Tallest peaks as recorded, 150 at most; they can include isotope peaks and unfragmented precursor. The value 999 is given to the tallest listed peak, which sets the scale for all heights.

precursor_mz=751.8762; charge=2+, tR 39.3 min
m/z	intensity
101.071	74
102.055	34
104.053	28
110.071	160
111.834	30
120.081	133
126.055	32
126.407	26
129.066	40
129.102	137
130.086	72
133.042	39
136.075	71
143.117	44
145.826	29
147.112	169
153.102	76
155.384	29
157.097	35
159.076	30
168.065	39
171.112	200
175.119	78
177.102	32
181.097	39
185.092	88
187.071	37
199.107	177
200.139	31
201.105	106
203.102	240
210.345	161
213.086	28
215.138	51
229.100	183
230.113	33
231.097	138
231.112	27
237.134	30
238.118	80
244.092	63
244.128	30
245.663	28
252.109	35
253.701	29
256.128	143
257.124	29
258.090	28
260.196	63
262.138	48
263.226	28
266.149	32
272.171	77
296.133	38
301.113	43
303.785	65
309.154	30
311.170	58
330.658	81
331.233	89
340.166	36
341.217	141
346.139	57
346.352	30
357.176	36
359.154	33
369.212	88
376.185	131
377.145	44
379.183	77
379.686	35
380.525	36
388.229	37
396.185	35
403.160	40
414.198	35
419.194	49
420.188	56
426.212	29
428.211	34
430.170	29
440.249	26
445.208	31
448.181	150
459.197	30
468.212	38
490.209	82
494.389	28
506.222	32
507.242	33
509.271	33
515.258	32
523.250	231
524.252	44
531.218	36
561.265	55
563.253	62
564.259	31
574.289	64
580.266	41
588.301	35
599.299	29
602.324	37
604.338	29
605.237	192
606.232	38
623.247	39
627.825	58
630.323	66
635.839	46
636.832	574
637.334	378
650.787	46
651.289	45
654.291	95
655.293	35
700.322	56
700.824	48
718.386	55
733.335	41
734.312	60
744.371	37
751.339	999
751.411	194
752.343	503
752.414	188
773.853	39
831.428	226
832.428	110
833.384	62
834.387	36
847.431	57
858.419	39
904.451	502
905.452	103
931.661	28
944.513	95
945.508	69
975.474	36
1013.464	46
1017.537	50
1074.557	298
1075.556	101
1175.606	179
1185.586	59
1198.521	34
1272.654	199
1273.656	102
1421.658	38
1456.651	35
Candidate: TEPTGIGENC(+57.02)IALK
Confidence in the match: near certain, 99%
Calculated mass: 1501.7446 Da
Backbone bonds with an ion: 10 of 13
Measured neutral mass: 1501.738 Da
Peptide ends: one end was not made by the enzyme
Residues the ladder does not order: T1-E2, N9-I11
Assigned peaks:
102.055 → Imm-E
129.102 → y1-H2O
130.086 → y1-NH3
133.042 → Imm-C(cam)
147.112 → y1
203.102 → a2
213.086 → b2-H2O
231.097 → b2
238.118 → internal PTG-H2O
256.128 → internal PTG
260.196 → y2
301.113 → internal GEN
331.233 → y3
357.176 → internal GIGE
369.212 → internal PTGI
414.198 → internal IGEN
459.197 → internal NC(+57.02)IA
509.271 → y9++
588.301 → y11++
599.299 → b6
627.825 → y12-H2O++
636.832 → y12++
637.334 → y12++ M+1
718.386 → y6
847.431 → y7
904.451 → y8
905.452 → y8 M+1
1017.537 → y9
1074.557 → y10
1075.556 → y10 M+1
1175.606 → y11
1272.654 → y12
1273.656 → y12 M+1

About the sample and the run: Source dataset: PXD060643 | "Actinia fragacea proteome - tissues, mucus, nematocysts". This one is from Actinia fragacea. Sample details: extract: SDT buffer protein extract, trypsin digest. Proteolysis: trypsin. Instrument: Q Exactive HF; fragmentation: HCD.